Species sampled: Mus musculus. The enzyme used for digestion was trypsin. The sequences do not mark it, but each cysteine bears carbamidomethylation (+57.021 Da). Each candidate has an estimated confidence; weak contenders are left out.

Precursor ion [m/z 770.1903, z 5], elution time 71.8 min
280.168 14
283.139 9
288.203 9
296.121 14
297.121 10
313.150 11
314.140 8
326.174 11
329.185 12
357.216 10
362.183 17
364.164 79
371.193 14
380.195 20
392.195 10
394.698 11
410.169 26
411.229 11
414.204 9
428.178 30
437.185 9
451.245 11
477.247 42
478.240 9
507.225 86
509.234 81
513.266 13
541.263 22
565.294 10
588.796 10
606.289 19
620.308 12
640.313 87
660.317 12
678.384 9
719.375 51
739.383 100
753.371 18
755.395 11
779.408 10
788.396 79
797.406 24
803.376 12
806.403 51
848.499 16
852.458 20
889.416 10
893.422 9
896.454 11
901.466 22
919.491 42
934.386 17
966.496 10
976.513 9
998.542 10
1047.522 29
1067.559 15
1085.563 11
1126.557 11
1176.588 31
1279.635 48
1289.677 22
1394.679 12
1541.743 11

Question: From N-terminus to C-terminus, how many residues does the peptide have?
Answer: Number of residues: 34.

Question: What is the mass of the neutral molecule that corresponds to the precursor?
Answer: 3845.915 Da, from (m/z − 1.00728) × 5.

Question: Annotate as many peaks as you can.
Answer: y6 = 739.383, y5 = 640.313, internal-PFFD = 507.225, b4 = 509.234, b7-18 = 788.396, y3 = 364.164, b7 = 806.403, b6 = 719.375, y11 = 1279.635, b8 = 919.491, y4 = 477.247, b10 = 1176.588, internal-PDTN = 428.178, y18-17^2 = 1047.522, internal-FFD = 410.169, internal-PDTNI = 541.263, b11 = 1289.677, b8-18 = 901.466, b3 = 380.195, y7 = 852.458, b5 = 606.289, b13^2 = 753.371, b3-18 = 362.183, y9 = 1067.559, internal-LQE = 371.193, y12 = 1394.679, b7-18^2 = 394.698, b8-18^2 = 451.245, y13 = 1541.743, b10^2 = 588.796, y8 = 966.496, internal-PFF = 392.195, y15^2 = 893.422, internal-YLC = 437.185

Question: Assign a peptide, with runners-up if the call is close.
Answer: HLEEPLSLQELDTSSGVLLPFFDPDTNIVYLCGK (99%)

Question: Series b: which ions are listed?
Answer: b3, b4, b5, b6, b7, b8, b10, b11 and b13.

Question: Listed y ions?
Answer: y3, y4, y5, y6, y7, y8, y9, y11, y12, y13 and y15.

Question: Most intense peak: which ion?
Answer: The signal at m/z 739.383 corresponds to y6, namely the last 6 residues (VYLCGK), charge 1+.

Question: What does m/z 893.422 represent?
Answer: m/z 893.422 is assigned as y15^2, that is, the last 15 residues (PFFDPDTNIVYLCGK), charge 2+.